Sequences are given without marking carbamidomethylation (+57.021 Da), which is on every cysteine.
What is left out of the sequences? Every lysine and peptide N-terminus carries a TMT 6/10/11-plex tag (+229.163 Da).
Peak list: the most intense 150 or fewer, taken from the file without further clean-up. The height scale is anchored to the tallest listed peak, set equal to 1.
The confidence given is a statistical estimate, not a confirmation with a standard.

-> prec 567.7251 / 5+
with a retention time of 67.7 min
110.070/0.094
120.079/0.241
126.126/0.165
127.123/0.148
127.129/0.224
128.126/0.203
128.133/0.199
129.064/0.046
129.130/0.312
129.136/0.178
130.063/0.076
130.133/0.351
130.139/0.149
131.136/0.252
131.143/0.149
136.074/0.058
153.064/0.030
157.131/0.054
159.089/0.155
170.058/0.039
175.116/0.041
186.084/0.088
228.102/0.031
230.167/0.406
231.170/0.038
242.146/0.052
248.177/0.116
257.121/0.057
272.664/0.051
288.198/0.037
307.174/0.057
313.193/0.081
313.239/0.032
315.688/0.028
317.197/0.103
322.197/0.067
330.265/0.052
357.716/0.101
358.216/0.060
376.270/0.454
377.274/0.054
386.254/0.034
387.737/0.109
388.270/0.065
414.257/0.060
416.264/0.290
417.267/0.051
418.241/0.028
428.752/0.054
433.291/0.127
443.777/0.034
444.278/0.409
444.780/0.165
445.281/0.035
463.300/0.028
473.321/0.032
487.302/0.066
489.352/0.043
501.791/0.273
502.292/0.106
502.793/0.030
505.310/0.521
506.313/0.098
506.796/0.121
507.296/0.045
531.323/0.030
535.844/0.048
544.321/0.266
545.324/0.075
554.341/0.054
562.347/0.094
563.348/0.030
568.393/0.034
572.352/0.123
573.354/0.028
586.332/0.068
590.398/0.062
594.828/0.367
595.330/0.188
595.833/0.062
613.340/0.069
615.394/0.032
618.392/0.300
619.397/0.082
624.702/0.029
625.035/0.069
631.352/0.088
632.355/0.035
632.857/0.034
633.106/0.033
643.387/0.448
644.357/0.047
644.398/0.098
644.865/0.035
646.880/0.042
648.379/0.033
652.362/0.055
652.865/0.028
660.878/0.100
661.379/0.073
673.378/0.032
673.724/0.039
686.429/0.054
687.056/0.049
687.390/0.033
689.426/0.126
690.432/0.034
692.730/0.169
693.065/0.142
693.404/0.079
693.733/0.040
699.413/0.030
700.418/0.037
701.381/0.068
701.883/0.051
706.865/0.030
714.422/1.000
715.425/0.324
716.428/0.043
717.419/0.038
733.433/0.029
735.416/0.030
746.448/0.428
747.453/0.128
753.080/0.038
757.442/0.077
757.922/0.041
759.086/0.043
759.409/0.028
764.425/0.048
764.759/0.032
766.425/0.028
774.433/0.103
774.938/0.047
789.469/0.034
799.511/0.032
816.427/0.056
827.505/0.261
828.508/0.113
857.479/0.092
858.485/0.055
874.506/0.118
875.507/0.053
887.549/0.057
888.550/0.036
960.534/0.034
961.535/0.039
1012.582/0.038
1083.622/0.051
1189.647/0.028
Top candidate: SVQSQGFKLNVWDIGGQRK
How sure: 99%
PTMs: only the fixed ones
Precursor mass error: -9.9 ppm
Explained intensity: 52%
Bond coverage: 15 of 18
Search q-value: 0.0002
Taxon: Mus musculus
Assigned peaks: 376.270 [y1], 387.737 [y5^2], 887.549 [y6], 444.278 [y6^2], 501.791 [y7^2], 594.828 [y8^2], 644.357 [y9^2], 701.381 [y10^2], 757.922 [y11^2], 624.702 [y12^3], 673.724 [y13^3], 692.730 [y14^3], 735.416 [y15^3], 764.425 [y16^3], 317.197 [b1], 416.264 [b2], 544.321 [b3], 631.352 [b4], 759.409 [b5], 816.427 [b6], 660.878 [b8^2], 717.419 [b9^2], 774.433 [b10^2], 700.418 [y4-NH3], 757.442 [y5-NH3], 613.340 [b4-H2O], 652.362 [b8-NH3^2], 388.270 [a2], 562.347 [internal GFK], 120.079 [F immonium], 159.089 [W immonium], 230.167 [cleaved tag], 126.126 [tag reporter], 127.123 [tag reporter], 127.129 [tag reporter], 128.126 [tag reporter], 128.133 [tag reporter], 129.130 [tag reporter], 129.136 [tag reporter], 130.133 [tag reporter], 130.139 [tag reporter], 131.136 [tag reporter], 131.143 [tag reporter], 231.170 [cleaved tag 13C], 377.274 [y1 13C], 417.267 [b2 13C], 444.780 [y6^2 13C], 445.281 [y6^2 13C2], 502.292 [y7^2 13C], 502.793 [y7^2 13C2], 545.324 [b3 13C], 563.348 [internal GFK 13C], 595.330 [y8^2 13C], 595.833 [y8^2 13C2], 632.355 [b4 13C], 644.865 [y9^2 13C], 652.865 [b8-NH3^2 13C], 661.379 [b8^2 13C], 693.065 [y14^3 13C], 693.404 [y14^3 13C2], 693.733 [y14^3 13C3], 701.883 [y10^2 13C], 764.759 [y16^3 13C], 774.938 [b10^2 13C], 888.550 [y6 13C]

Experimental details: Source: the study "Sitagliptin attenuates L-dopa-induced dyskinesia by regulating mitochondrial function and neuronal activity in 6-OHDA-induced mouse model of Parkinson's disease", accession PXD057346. The sample material stems from Mus musculus. Recorded for this sample: run type: fraction series; material: striatum; mixed conditions: vehicle + L-dopa and sitagliptin + L-dopa; fraction: fraction 07. Protease used: trypsin. Instrument used: Orbitrap Exploris 240. Fragmentation used: HCD.